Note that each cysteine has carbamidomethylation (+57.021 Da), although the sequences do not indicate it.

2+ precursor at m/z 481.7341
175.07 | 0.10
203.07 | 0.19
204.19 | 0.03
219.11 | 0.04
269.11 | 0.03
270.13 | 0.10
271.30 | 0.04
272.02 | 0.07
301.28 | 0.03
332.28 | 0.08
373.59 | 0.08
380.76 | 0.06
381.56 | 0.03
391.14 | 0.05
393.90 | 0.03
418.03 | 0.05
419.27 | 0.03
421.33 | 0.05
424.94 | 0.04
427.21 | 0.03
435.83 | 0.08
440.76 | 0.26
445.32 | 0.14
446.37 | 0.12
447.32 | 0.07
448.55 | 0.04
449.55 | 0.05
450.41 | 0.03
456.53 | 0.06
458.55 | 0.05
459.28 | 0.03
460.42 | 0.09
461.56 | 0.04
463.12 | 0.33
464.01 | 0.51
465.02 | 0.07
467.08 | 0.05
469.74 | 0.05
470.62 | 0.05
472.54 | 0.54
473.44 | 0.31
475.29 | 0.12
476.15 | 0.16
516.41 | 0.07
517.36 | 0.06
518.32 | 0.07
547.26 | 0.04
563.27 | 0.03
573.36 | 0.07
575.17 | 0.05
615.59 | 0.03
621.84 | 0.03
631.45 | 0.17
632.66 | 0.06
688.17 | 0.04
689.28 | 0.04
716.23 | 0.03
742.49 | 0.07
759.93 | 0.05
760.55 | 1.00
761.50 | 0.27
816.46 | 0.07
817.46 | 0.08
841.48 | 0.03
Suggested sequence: AMEDAGLQK (high, 99%)
Modified residues: none
Molecular formula: C39H67N11O15S
Calculated mass: 961.4539 Da
Mass error: -0.2 ppm
Explained intensity: 41%
Backbone bonds with an ion: 6 of 8
Interpreted peaks: a2 at 175.07 | b2 at 203.07 | b3 at 332.28 | y4 at 445.32 | precursor-H2O++ at 472.54 | y5 at 516.41 | b5 at 518.32 | b6 at 575.17 | y6 at 631.45 | y7-H2O at 742.49 | y7 at 760.55 | y7 iso1 at 761.50 | b8 at 816.46

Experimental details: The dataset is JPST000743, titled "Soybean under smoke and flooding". Sample conditions: organism: Glycine max. The peptides result from digestion with trypsin. The experiment used LTQ Orbitrap as its mass spectrometer. Low-resolution MS/MS; allow 0.5 m/z on fragment masses.